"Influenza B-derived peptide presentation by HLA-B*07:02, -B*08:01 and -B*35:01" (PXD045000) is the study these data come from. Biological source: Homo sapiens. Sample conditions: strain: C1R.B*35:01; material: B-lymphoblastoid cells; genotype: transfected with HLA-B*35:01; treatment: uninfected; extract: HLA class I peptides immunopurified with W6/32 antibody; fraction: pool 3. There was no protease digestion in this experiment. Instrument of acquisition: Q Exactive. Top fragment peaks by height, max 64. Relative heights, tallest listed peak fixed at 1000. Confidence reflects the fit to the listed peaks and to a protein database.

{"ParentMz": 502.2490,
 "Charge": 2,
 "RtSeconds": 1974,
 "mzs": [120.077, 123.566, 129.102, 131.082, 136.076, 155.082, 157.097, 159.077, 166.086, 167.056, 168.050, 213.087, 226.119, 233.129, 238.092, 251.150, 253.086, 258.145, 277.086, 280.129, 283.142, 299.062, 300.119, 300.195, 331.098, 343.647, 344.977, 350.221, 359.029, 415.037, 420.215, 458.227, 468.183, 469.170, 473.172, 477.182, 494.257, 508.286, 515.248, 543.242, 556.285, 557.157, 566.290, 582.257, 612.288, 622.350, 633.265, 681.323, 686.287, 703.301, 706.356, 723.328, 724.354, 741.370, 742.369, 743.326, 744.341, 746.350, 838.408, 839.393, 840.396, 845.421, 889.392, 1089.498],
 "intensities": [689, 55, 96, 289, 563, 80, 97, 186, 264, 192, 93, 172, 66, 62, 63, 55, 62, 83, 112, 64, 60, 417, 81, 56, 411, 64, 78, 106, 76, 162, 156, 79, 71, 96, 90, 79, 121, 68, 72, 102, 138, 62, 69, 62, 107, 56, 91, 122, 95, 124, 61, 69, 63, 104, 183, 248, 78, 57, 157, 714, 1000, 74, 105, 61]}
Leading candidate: SAVIHSENF, probability 99%
Elemental formula: C44H66N12O15
Calculated monoisotopic mass: 1002.4771 Da
Precursor mass error: +6.4 ppm
Matched intensity: 15%
Backbone bonds with an ion: 6 of 8
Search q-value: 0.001
Protein: Heterogeneous nuclear ribonucleoprotein Q (SYNCRIP, O60506)
Protein's organism: Homo sapiens
Neutral mass: 1002.483 Da
Order not shown by the fragments: S1-A2, S6-E7
Labelled peaks:
  131.08 a_2+
  166.09 y_1+
  159.08 b_2+
  838.41 b_8+
  633.27 y_5+
  258.15 b_3+
  845.42 y_7+
  508.29 b_5+
  280.13 y_2+
  724.35 b_7+
  706.36 b_7-H2O+
  746.35 y_6+